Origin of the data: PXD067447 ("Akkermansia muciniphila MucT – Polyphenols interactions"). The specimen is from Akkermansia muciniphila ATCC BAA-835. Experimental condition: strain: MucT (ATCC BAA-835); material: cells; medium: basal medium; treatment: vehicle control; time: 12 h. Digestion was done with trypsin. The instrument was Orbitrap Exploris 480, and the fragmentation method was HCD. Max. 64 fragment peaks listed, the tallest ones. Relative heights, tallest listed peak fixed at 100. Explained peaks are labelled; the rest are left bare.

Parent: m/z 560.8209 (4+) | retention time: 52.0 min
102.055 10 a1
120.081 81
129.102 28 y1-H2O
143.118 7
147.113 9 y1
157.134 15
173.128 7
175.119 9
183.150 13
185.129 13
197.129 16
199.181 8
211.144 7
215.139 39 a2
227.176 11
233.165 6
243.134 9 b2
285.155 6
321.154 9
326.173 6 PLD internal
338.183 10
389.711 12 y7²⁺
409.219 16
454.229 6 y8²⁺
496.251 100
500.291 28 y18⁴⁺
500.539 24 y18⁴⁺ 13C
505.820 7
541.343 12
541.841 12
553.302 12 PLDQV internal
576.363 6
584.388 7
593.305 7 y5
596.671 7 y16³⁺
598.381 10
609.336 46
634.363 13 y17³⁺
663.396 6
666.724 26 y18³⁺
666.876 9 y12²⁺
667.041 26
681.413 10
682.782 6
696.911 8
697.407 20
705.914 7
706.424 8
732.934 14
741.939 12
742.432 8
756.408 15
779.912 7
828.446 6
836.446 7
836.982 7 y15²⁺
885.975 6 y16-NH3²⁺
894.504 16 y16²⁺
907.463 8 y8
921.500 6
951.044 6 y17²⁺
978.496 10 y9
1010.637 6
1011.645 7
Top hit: EIPLDQVLKILAEGKSDLMK (0.99)
Mods: none; Monoisotopic mass: 2239.2498 Da; Share of listed intensity explained: 32%; Backbone bonds with an ion: 10 of 19; Species: Akkermansia muciniphila; Neutral mass: 2239.254 Da